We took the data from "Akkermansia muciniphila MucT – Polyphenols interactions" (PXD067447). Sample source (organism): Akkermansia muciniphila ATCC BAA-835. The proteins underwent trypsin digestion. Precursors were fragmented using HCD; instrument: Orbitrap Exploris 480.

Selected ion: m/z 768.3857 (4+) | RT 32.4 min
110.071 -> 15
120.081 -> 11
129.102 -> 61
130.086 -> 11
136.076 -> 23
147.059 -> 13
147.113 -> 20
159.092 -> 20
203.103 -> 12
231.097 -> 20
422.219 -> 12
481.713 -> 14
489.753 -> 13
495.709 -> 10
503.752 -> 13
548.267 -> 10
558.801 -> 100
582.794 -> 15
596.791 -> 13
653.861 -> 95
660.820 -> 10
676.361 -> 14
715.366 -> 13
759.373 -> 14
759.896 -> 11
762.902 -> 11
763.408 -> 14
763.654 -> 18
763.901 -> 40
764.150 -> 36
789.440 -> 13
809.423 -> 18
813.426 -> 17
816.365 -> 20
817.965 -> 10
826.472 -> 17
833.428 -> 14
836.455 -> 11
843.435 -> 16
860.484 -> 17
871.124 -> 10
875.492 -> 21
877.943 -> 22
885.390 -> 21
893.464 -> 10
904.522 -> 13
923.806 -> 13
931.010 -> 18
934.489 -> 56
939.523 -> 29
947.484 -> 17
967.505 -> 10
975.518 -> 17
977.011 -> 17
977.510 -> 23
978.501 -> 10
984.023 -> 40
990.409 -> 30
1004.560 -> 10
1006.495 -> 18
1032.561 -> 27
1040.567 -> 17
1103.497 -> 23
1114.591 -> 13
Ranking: {"TEASANASSEDEAGVYSVNAIRLTGFVRR": "probable"}
Modified residues: none
Theoretical neutral mass: 3069.5116 Da
Precursor mass error: +0.7 ppm
Bond coverage: 7 of 28
Protein: Cell division protein FtsA (Amuc_1101, B2UR42)
Location: 493-521
Observed mass: 3069.514 Da
Order not fixed by the main ion series: T1-E2, S4-A5, N6-A7, S8-D11, E12-A13, G14-V15, Y16-R29
Identified fragments: [(120.081, "F immonium"), (136.076, "Y immonium"), (203.103, "a2"), (231.097, "b2"), (809.423, "y22(3+)"), (817.965, "y14-NH3(2+)"), (826.472, "y14(2+)"), (871.124, "y24(3+)"), (904.522, "y16(2+)"), (923.806, "y26(3+)"), (947.484, "y27(3+)"), (1004.560, "y18(2+)"), (1103.497, "b22-NH3(2+)")]